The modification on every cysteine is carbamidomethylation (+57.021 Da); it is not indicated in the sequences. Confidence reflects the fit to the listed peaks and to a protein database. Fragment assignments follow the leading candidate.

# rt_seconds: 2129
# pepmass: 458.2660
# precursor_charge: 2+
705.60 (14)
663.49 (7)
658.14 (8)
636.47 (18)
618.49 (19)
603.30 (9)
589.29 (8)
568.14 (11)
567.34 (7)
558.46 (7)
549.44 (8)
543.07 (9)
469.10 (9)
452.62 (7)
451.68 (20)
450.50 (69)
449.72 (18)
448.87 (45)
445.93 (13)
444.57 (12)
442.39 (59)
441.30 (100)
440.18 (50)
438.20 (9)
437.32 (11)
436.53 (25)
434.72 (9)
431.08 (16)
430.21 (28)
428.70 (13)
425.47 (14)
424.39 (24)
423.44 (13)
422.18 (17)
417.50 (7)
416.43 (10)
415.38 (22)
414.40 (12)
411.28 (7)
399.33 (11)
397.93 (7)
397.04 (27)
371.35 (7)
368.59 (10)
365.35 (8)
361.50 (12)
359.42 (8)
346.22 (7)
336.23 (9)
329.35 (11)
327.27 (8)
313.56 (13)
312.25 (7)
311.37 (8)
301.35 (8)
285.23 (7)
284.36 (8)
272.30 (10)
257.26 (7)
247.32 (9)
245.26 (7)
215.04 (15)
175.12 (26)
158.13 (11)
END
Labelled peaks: y1 (175.12); y5 (603.30); b4-H2O (424.39); parent-H2O 2+ (448.87)
Suggested sequence: AIKELGER, probability 0.80

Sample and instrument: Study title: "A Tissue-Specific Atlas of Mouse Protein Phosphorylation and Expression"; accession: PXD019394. Species of origin: Mus musculus. Conditions of this sample: run type: fraction series; material: brain; extract: whole proteome, in-gel tryptic digest; fraction: 4. Protein digestion was performed with trypsin. Run on LTQ Orbitrap, fragmented with CID. MS2 resolution: low (0.5 m/z tolerance).